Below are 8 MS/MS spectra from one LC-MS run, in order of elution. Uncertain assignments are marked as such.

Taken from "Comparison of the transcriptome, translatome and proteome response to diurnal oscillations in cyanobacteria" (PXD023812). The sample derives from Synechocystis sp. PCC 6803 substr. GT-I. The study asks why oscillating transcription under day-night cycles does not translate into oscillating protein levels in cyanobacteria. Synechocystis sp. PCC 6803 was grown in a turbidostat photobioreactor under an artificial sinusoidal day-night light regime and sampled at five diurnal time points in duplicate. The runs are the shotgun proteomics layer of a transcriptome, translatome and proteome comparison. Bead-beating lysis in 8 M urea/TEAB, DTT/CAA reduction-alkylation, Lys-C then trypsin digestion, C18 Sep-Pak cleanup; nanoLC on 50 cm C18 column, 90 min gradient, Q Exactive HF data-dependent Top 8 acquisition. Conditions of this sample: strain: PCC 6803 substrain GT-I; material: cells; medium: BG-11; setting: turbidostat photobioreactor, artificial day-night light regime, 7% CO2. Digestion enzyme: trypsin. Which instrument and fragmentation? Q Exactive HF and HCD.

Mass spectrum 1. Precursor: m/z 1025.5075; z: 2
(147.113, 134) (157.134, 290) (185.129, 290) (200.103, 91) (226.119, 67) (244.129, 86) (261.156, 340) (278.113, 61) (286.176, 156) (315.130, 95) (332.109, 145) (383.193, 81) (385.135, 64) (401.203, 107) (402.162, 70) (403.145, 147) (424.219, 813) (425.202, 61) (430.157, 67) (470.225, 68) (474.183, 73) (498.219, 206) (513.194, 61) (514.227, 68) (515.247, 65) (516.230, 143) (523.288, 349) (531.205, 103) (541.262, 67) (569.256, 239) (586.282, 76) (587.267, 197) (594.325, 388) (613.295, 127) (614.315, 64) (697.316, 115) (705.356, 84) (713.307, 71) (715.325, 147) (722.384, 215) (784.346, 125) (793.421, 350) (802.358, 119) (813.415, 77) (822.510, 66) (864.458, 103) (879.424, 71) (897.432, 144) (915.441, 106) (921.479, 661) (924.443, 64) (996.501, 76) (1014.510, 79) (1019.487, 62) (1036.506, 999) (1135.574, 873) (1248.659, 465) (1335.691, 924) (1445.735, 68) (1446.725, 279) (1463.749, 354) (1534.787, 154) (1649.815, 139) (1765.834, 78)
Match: ALTDN[+0.9840]AQSLVN[+0.9840]GAAQAVYNK
Confidence: 99%
Formula: C87H140N24O33; Calculated mass: 2049.0015 Da; Share of listed intensity explained: 89%; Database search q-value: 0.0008; From protein: C-phycocyanin alpha subunit (cpcA, Q54715)
Assigned peaks: 147.113 [y1], 157.134 [a2], 185.129 [b2], 200.103 [AQ internal], 244.129 [y2-17], 261.156 [y2], 278.113 [YN internal], 286.176 [b3], 315.130 [N[+0.9840]AQ internal], 332.109 [TDN[+0.9840] internal], 383.193 [b4-18], 401.203 [b4], 402.162 [N[+0.9840]AQS internal], 403.145 [TDN[+0.9840]A internal], 424.219 [y3], 430.157 [DN[+0.9840]AQ internal], 498.219 [b5-18], 516.230 [b5], 523.288 [y4], 569.256 [b6-18], 587.267 [b6], 594.325 [y5], 697.316 [b7-18], 705.356 [y6-17], 715.325 [b7], 722.384 [y6], 784.346 [b8-18], 793.421 [y7], 802.358 [b8], 864.458 [y8], 897.432 [b9-18], 915.441 [b9], 921.479 [y9], 924.443 [y18-18^2], 996.501 [b10-18], 1014.510 [b10], 1019.487 [y10-17], 1036.506 [y10], 1135.574 [y11], 1248.659 [y12], 1335.691 [y13], 1445.735 [y14-18], 1446.725 [y14-17], 1463.749 [y14], 1534.787 [y15], 1649.815 [y16]

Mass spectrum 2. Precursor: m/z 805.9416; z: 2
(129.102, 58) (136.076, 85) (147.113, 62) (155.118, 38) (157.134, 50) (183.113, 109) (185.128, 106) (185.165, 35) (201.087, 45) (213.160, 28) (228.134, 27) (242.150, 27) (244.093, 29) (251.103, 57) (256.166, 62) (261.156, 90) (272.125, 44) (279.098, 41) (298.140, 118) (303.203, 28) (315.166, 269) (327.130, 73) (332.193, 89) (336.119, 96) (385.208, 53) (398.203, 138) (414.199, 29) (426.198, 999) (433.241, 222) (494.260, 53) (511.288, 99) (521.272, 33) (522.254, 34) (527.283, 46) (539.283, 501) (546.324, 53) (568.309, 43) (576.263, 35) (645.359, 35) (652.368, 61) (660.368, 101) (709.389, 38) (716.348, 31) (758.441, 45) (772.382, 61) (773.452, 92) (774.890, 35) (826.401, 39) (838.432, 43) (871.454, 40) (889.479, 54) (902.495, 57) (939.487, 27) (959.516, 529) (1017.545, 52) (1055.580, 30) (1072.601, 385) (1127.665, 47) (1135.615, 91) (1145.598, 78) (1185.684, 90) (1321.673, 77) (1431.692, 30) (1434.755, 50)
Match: [+26.0157]-VGDQLLGEINITANK
Confidence: 85%
Calculated mass: 1609.8675 Da; Share of listed intensity explained: 71%; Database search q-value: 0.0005; From protein: Serine hydroxymethyltransferase (glyA, P77962)
Assigned peaks: 129.102 [y1-18], 147.113 [y1], 155.118 [a2], 183.113 [b2], 228.134 [IN internal], 242.150 [QL internal], 244.093 [DQ internal], 261.156 [y2], 298.140 [b3], 315.166 [y3-17], 332.193 [y3], 398.203 [a4], 414.199 [GDQL internal], 426.198 [b4], 433.241 [y4], 511.288 [a5], 521.272 [b5-18], 522.254 [b5-17], 539.283 [b5], 546.324 [y5], 652.368 [b6], 660.368 [y6], 709.389 [b7], 773.452 [y7], 838.432 [b8], 902.495 [y8], 959.516 [y9], 1055.580 [y10-17], 1072.601 [y10], 1185.684 [y11]

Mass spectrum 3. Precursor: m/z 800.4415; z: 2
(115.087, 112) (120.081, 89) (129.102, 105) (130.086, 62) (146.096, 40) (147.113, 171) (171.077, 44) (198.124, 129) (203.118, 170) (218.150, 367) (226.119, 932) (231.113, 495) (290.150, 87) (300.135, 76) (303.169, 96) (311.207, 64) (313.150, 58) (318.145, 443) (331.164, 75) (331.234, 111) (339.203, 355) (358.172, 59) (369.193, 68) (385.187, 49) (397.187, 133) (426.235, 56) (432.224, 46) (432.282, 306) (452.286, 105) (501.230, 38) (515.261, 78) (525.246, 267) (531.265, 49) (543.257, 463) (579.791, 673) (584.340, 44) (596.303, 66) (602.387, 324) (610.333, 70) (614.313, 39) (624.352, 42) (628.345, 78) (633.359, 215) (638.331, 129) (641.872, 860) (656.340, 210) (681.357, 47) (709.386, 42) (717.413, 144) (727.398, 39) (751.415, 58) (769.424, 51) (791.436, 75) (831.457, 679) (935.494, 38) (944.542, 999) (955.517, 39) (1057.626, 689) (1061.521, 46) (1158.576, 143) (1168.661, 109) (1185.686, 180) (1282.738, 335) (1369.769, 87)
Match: [+26.0157]-FGSPQIINDGITIAK
Confidence: 75%
Assigned peaks: 120.081 [immonium F], 129.102 [y1-18], 130.086 [y1-17], 146.096 [a1], 147.113 [y1], 198.124 [PQ-28 internal], 203.118 [a2], 218.150 [y2], 226.119 [PQ internal], 231.113 [b2], 290.150 [a3], 300.135 [b3-18], 313.150 [SPQ internal], 318.145 [b3], 331.234 [y3], 339.203 [PQI internal], 397.187 [b4-18], 426.235 [SPQI internal], 432.282 [y4], 452.286 [PQII internal], 515.261 [a5], 525.246 [b5-18], 543.257 [b5], 584.340 [y11-18^2], 602.387 [y6], 628.345 [a6], 633.359 [y12-17^2], 638.331 [b6-18], 641.872 [y12^2], 656.340 [b6], 681.357 [PQIIND internal], 717.413 [y7], 751.415 [b7-18], 769.424 [b7], 791.436 [precursor-18^2], 831.457 [y8], 944.542 [y9], 1057.626 [y10], 1168.661 [y11-17], 1185.686 [y11], 1282.738 [y12], 1369.769 [y13]

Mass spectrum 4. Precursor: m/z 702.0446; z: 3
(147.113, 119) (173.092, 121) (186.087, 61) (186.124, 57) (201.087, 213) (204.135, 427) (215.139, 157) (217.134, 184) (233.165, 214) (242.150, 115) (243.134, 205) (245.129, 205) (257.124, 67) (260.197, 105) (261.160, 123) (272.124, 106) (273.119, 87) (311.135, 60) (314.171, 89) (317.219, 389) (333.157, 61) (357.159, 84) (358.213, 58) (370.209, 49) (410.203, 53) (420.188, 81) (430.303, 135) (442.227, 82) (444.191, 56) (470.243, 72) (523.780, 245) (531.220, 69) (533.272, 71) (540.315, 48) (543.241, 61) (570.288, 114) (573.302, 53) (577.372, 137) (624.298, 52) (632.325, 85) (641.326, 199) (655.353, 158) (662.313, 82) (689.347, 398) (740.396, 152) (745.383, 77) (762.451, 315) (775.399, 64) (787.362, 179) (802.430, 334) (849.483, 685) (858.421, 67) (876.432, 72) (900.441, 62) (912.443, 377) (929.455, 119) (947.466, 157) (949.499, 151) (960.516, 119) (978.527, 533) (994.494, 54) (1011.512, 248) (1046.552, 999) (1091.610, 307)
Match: AEIQQAVN[+0.9840]GVLESGQFILGK isolated at M+2
Confidence: 90%
Formula: C93H152N24O31; Calculated mass: 2101.1055 Da; Share of listed intensity explained: 59%; From protein: Pleiotropic regulatory protein (degT, P74668)
Assigned peaks: 147.113 [y1], 173.092 [a2], 186.087 [GQ internal], 186.124 [y2-18], 201.087 [b2], 204.135 [y2], 215.139 [EI-28 internal], 233.165 [FI-28 internal], 242.150 [IQ internal], 243.134 [EI internal], 257.124 [QQ internal], 261.160 [FI internal], 272.124 [VN[+0.9840]G internal], 273.119 [SGQ internal], 314.171 [b3], 317.219 [y3], 333.157 [GQF internal], 370.209 [IQQ internal], 420.188 [SGQF internal], 430.303 [y4], 442.227 [b4], 570.288 [b5], 577.372 [y5], 624.298 [b6-17], 641.326 [b6], 740.396 [b7], 762.451 [y7], 849.483 [y8], 912.443 [b9], 960.516 [y9-18], 978.527 [y9], 994.494 [b10-17], 1011.512 [b10], 1091.610 [y10]

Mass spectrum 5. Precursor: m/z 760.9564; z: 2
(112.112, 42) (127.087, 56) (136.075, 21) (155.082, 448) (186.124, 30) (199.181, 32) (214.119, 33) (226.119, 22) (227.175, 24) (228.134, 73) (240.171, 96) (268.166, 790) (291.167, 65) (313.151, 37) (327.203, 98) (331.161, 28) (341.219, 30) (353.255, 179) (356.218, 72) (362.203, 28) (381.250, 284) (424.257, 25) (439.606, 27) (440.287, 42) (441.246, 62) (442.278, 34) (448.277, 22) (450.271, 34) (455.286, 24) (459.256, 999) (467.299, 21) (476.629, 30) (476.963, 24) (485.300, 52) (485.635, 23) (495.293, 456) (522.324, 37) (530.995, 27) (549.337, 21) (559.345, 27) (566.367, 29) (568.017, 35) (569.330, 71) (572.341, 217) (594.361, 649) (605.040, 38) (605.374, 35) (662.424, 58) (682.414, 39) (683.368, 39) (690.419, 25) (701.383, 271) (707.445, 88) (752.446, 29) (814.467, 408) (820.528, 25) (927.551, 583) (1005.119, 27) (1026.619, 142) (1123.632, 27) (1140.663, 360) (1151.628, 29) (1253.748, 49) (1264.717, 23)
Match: [+26.0157]-AGLINVLIEIPAGSK
Confidence: 90%
Calculated mass: 1519.8974 Da; Share of listed intensity explained: 89%; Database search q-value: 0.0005; From protein: Inorganic pyrophosphatase (ppa, P80507)
Assigned peaks: 127.087 [a2], 155.082 [b2], 186.124 [NV-28 internal], 199.181 [LI-28 internal], 214.119 [NV internal], 226.119 [PAG internal], 227.175 [LI internal], 228.134 [IN internal], 240.171 [a3], 268.166 [b3], 291.167 [y3], 313.151 [PAGS internal], 327.203 [INV internal], 341.219 [LIN internal], 353.255 [a4], 356.218 [LIE internal], 362.203 [y4], 381.250 [b4], 440.287 [LINV internal], 441.246 [y5-18], 455.286 [VLIE internal], 459.256 [y5], 467.299 [a5], 495.293 [b5], 566.367 [a6], 572.341 [y6], 594.361 [b6], 683.368 [y7-18], 690.419 [b7-17], 701.383 [y7], 707.445 [b7], 752.446 [precursor-17^2], 814.467 [y8], 820.528 [b8], 927.551 [y9], 1026.619 [y10], 1123.632 [y11-17], 1140.663 [y11], 1253.748 [y12]

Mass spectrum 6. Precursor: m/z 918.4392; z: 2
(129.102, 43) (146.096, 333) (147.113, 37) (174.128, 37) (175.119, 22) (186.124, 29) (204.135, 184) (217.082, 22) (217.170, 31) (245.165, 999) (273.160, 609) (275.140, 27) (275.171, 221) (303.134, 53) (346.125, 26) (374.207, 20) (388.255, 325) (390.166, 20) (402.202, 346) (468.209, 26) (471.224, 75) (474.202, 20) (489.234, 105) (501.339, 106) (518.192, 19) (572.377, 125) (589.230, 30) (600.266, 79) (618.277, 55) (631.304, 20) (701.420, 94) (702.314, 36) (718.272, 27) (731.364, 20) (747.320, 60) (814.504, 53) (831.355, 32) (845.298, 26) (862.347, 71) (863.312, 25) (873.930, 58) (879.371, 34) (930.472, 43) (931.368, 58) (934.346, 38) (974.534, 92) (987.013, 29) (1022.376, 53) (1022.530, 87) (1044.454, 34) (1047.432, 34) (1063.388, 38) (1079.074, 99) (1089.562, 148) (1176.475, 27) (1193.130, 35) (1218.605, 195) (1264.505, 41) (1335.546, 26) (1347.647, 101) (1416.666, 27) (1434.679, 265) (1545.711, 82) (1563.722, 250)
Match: [+26.0157]-VFESEEDC[+57.0215]LEAILAGK
Confidence: 65%
Assigned peaks: 129.102 [y1-18], 147.113 [y1], 186.124 [y2-18], 204.135 [y2], 217.082 [ES internal], 245.165 [a2], 273.160 [b2], 275.171 [y3], 346.125 [ESE internal], 374.207 [a3], 388.255 [y4], 402.202 [b3], 471.224 [b4-18], 474.202 [C[+57.0215]LEA internal], 489.234 [b4], 501.339 [y5], 518.192 [EDC[+57.0215]L internal], 572.377 [y6], 600.266 [b5-18], 618.277 [b5], 701.420 [y7], 747.320 [b6], 814.504 [y8], 862.347 [b7], 974.534 [y9], 1022.376 [b8], 1089.562 [y10], 1218.605 [y11], 1264.505 [b10], 1335.546 [b11], 1347.647 [y12], 1416.666 [y13-18], 1434.679 [y13], 1545.711 [y14-18], 1563.722 [y14]

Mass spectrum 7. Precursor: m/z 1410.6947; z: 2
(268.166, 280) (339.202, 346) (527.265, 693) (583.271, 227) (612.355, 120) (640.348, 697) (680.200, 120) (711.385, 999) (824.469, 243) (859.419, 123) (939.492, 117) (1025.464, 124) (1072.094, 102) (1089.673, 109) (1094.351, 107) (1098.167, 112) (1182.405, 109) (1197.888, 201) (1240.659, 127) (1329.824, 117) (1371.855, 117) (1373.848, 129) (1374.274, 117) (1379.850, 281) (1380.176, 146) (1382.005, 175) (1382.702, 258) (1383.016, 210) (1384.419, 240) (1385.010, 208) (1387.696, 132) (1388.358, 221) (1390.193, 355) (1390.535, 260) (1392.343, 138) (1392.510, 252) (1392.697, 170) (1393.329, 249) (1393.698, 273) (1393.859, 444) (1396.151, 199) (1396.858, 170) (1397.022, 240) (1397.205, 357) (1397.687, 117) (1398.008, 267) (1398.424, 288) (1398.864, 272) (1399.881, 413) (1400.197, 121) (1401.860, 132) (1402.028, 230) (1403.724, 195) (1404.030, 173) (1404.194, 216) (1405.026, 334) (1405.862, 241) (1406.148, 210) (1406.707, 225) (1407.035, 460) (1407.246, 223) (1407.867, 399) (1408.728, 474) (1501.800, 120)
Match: [+26.0157]-LQAMGIAIDSLTPEQVEYINSWASGT
Confidence: 40%
Assigned peaks: 268.166 [b2], 339.202 [b3], 527.265 [b5], 583.271 [PEQVE internal], 612.355 [a6], 640.348 [b6], 711.385 [b7], 824.469 [b8], 939.492 [b9], 1240.659 [b12]

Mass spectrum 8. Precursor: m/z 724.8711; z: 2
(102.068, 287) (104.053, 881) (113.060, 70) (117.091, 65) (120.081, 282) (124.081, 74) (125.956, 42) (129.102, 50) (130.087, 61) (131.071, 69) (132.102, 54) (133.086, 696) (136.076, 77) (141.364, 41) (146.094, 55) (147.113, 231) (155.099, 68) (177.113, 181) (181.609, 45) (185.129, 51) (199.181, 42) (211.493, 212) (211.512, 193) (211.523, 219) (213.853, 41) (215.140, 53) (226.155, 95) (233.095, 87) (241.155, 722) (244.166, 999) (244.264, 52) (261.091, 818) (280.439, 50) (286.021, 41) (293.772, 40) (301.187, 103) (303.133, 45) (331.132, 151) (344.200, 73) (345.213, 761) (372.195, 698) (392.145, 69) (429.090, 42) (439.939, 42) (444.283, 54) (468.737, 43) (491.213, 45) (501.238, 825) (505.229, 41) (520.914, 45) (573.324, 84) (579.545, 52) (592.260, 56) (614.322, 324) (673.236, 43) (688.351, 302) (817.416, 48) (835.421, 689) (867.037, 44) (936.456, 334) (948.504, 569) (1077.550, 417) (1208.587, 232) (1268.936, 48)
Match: [+27.9949]-IVMELFDEVTPK
Confidence: 90%
Formula: C66H105N13O21S; Calculated mass: 1447.7269 Da; Share of listed intensity explained: 71%; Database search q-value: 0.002; From protein: Peptidyl-prolyl cis-trans isomerase slr1251 (slr1251, P73789)
Assigned peaks: 104.053 [immonium M], 120.081 [immonium F], 129.102 [y1-18], 130.087 [y1-17], 147.113 [y1], 226.155 [y2-18], 233.095 [ME-28 internal], 241.155 [b2], 244.166 [y2], 261.091 [ME internal], 344.200 [a3], 345.213 [y3], 372.195 [b3], 392.145 [FDE internal], 444.283 [y4], 491.213 [FDEV internal], 501.238 [b4], 505.229 [ELFD internal], 573.324 [y5], 614.322 [b5], 688.351 [y6], 817.416 [y7-18], 835.421 [y7], 948.504 [y8], 1077.550 [y9], 1208.587 [y10]